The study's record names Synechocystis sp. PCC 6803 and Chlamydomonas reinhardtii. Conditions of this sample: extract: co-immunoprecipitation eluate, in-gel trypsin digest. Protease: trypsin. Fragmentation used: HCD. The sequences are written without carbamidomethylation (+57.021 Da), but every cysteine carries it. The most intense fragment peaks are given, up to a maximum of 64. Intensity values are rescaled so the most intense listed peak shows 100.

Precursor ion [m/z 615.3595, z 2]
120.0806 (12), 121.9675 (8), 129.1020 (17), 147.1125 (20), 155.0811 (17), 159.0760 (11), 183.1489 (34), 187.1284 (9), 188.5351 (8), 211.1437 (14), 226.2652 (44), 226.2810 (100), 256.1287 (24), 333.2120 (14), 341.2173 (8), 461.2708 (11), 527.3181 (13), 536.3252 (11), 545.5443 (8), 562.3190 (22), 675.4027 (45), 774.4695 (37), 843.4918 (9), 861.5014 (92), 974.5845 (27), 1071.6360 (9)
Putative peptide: TGPLSVLTQSVK
Est. probability: 99%
Modified residues: none; Formula: C54H96N14O18; Calculated monoisotopic mass: 1228.7027 Da; Mass error: +1.4 ppm; Share of listed intensity explained: 68%; Backbone bonds with an ion: 9 of 11; Protein: Small nuclear ribonucleoprotein Sm D2 (CHLRE_10g453450v5, A8I074); Location: 22-33; Species: Chlamydomonas reinhardtii; Residues the ladder does not order: T1-G2, S10-V11
Marked peaks: 861.5014: y8, 675.4027: y6, 774.4695: y7, 183.1489: internal-PL-CO, 974.5845: y9, 256.1287: b3, 562.3190: y5, 147.1125: y1, 155.0811: internal-GP, 129.1020: y1-H2O, 211.1437: internal-PL, 333.2120: y3, 527.3181: y10-H2O++, 536.3252: y10++, 159.0760: b2, 461.2708: y4, 843.4918: y8-H2O, 1071.6360: y10